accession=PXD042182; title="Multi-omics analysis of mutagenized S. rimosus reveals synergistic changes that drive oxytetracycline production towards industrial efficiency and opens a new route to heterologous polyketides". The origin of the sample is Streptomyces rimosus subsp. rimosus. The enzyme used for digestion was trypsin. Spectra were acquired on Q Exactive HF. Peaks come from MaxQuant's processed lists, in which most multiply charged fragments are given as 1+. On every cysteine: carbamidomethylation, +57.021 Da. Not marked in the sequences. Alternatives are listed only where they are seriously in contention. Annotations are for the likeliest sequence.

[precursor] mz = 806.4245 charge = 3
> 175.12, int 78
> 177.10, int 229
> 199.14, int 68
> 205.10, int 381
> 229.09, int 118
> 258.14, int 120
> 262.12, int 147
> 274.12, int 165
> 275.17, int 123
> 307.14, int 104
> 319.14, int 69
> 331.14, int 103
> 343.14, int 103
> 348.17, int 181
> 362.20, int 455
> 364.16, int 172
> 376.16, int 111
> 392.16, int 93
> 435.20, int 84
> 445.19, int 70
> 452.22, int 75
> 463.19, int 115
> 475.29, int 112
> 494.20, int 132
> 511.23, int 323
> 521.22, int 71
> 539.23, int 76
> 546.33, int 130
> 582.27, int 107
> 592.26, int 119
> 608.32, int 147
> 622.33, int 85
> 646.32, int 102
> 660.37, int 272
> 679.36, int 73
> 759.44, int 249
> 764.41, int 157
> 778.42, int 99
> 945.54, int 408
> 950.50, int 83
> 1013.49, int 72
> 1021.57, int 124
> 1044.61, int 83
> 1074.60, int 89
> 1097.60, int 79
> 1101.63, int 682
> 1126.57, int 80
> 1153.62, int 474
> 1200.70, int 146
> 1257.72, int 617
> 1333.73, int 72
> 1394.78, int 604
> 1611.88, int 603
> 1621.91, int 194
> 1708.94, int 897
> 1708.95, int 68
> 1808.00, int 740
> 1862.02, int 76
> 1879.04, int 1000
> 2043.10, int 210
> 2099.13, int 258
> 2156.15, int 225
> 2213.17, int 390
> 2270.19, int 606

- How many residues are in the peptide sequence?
  It has 26 residues.

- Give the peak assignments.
  275.17 [y2]; 362.20 [y3]; 475.29 [y4]; 546.33 [y5]; 660.37 [y6]; 759.44 [y7]; 945.54 [y9]; 1044.61 [y10]; 1101.63 [y11]; 1200.70 [y12]; 1257.72 [y13]; 1394.78 [y14]; 1621.91 [y17]; 1708.94 [y18]; 1808.00 [y19]; 1879.04 [y20]; 2099.13 [y22]; 2156.15 [y23]; 2213.17 [y24]; 2270.19 [y25]; 205.10 [b2]; 262.12 [b3]; 319.14 [b4]; 376.16 [b5]; 539.23 [b6]; 258.14 [y2-NH3]; 1862.02 [y20-NH3]; 521.22 [b6-H2O]; 592.26 [b7-H2O]; 177.10 [a2]; 348.17 [a5]; 511.23 [a6]; 199.14 [VV internal]; 229.09 [GGGG internal]

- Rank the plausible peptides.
  FGGGGYAVSGGLHGVGVSVVNALSQK
Posterior probability: 0.99
Other possibilities: none found

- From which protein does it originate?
  DNA gyrase subunit B (gyrBR2, A0ABY3Z3I6), residues 139 to 164 (not unique: other genes encoding it, 1).

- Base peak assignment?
  m/z 1879.04: y20, the last 20 residues (AVSGGLHGVGVSVVNALSQK), charge 1+.